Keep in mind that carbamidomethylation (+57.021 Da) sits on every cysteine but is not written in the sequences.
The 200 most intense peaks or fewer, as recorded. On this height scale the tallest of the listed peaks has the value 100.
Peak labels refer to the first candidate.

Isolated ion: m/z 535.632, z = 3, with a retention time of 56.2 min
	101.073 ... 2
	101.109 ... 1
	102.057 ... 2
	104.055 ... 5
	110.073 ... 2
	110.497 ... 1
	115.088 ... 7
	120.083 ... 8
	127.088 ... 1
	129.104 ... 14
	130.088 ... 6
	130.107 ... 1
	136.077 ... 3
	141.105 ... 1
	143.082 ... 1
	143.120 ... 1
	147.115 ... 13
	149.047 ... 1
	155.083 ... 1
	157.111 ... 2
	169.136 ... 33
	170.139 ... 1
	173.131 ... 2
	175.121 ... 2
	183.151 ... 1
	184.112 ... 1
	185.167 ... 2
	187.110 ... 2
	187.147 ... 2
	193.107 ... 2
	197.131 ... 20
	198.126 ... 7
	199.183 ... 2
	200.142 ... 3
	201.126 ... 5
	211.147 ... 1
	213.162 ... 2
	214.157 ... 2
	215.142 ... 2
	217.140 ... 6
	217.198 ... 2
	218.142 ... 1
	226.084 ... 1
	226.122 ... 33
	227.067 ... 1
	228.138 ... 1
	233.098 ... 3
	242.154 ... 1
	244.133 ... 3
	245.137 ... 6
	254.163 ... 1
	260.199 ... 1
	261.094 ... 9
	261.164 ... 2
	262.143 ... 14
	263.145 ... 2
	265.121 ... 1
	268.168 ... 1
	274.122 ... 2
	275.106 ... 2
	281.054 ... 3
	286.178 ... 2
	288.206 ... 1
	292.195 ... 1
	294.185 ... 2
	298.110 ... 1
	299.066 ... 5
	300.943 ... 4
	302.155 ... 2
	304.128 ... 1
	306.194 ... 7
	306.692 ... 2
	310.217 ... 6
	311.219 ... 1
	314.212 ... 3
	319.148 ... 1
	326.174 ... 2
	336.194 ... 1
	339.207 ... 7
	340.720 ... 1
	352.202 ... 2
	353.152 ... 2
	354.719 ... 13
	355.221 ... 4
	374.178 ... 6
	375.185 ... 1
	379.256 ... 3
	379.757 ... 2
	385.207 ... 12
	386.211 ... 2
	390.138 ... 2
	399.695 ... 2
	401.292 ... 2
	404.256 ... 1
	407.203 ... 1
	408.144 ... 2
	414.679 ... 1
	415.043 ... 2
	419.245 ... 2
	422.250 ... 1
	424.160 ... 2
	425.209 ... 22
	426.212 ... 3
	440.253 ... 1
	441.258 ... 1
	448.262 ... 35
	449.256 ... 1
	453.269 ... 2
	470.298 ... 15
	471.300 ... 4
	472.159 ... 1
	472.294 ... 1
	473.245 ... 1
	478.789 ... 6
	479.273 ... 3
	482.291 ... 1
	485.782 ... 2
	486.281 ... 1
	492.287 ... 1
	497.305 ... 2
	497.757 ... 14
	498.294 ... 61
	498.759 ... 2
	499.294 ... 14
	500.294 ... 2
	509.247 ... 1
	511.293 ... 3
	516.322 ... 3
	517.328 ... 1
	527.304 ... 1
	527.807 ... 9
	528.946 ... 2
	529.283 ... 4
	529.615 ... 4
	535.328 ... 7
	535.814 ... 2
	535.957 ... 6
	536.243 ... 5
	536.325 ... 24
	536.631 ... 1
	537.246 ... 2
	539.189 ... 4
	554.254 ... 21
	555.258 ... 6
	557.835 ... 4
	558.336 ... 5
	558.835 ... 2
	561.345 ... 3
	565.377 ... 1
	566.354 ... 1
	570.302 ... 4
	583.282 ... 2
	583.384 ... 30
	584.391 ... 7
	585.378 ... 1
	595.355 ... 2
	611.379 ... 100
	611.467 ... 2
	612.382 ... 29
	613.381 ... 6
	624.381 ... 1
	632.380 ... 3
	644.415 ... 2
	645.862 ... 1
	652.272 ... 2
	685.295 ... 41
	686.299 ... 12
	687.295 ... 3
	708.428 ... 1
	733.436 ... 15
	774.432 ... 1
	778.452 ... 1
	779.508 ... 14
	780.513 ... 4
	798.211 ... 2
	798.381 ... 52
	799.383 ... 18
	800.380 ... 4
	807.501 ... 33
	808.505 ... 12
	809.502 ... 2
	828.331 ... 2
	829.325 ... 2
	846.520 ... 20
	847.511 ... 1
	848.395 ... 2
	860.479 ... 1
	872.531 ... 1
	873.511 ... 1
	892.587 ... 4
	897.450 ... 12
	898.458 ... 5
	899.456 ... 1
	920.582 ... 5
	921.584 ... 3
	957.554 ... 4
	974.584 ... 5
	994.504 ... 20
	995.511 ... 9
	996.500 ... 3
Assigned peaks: [(611.379, "b5"), (498.294, "b4"), (798.381, "y6"), (685.295, "y5"), (169.136, "int(PV-CO)"), (807.501, "b7"), (583.384, "a5"), (612.382, "b5+i"), (425.209, "y3"), (554.254, "y4"), (197.131, "int(PV)"), (994.504, "y8"), (799.383, "y6+i"), (470.298, "a4"), (497.757, "y8²⁺"), (129.104, "y1-H2O"), (262.143, "y2"), (779.508, "a7"), (499.294, "b4+i"), (147.115, "y1"), (354.719, "b6²⁺"), (897.450, "y7"), (686.299, "y5+i"), (385.207, "b3"), (808.505, "b7+i"), (995.511, "y8+i"), (261.094, "int(ME)"), (584.391, "a5+i"), (306.194, "b5²⁺"), (217.140, "int(ML-CO)"), (310.217, "int(LPV)"), (374.178, "int(IME)"), (130.088, "y1-NH3"), (555.258, "y4+i"), (245.137, "int(ML)"), (613.381, "b5+2i"), (536.243, "y4-H2O"), (898.458, "y7+i"), (104.055, "imm. M"), (920.582, "b8"), (800.380, "y6+2i"), (780.513, "a7+i"), (355.221, "b6²⁺+i"), (471.300, "a4+i"), (892.587, "a8"), (539.189, "int(MEYD)"), (570.302, "int(PVIME)"), (426.212, "y3+i"), (136.077, "imm. Y"), (921.584, "b8+i"), (233.098, "int(ME-CO)"), (244.133, "y2-H2O"), (213.162, "int(VI)"), (537.246, "int(IMEY)"), (809.502, "b7+2i"), (424.160, "int(MEY)"), (500.294, "b4+2i"), (399.695, "y6²⁺"), (185.167, "int(VI-CO)"), (102.057, "imm. E"), (263.145, "y2+i"), (408.144, "int(EYD)"), (390.138, "int(EYD-H2O)"), (193.107, "b3²⁺"), (306.692, "b5²⁺+i"), (386.211, "b3+i"), (183.151, "int(LP-CO)"), (441.258, "int(PVIM)"), (899.456, "y7+2i"), (375.185, "int(IME)+i"), (254.163, "b2"), (407.203, "y3-H2O"), (218.142, "int(ML-CO)+i"), (311.219, "int(LPV)+i"), (211.147, "int(LP)"), (708.428, "b6"), (170.139, "int(PV-CO)+i"), (101.109, "imm. K"), (404.256, "b7²⁺"), (130.107, "y1-H2O+i")]
Top candidate: RPMLLPVIMEYDK (prob. 99%)
PTMs: none
Formula: C73H121N17O19S2
Theoretical neutral mass: 1603.8466 Da
Backbone bonds with an ion: 11 of 12
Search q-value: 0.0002
Taxon: Brochothrix thermosphacta
Order not shown by the fragments: R1-P2

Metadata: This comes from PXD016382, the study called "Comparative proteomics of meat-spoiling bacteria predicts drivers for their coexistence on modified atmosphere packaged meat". Protein digestion was performed with trypsin. Tandem mass spectra were obtained on Q Exactive HF-X by means of HCD fragmentation.